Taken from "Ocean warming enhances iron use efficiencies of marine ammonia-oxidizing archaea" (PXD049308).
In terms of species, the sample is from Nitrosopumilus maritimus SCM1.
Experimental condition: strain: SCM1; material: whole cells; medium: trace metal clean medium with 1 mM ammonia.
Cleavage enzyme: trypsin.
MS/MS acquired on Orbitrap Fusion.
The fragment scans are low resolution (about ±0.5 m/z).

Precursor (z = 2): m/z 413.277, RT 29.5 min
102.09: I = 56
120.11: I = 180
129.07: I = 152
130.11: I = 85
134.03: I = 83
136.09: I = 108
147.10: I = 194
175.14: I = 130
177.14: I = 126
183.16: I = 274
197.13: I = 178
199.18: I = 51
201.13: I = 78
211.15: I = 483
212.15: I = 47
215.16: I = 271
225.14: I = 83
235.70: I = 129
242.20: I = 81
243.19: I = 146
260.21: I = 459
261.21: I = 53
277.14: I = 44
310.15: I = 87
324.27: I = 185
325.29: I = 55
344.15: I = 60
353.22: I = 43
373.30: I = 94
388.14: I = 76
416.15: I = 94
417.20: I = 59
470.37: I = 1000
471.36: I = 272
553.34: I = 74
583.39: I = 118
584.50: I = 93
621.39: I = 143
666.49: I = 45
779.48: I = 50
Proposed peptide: ELIPIIK
Chance of being right: 99%
Modified residues: none
Chemical formula: C40H72N8O10
Matched intensity: 51%
Bond coverage: 5 of 6
Protein's organism: Nitrosopumilus maritimus
Peak annotations: 102.09 -> a1 | 129.07 -> y1-H2O | 147.10 -> y1 | 215.16 -> a2 | 225.14 -> b2-H2O | 235.70 -> y4++ | 242.20 -> y2-H2O | 243.19 -> b2 | 260.21 -> y2 | 373.30 -> y3 | 470.37 -> y4 | 471.36 -> y4 M+1 | 583.39 -> y5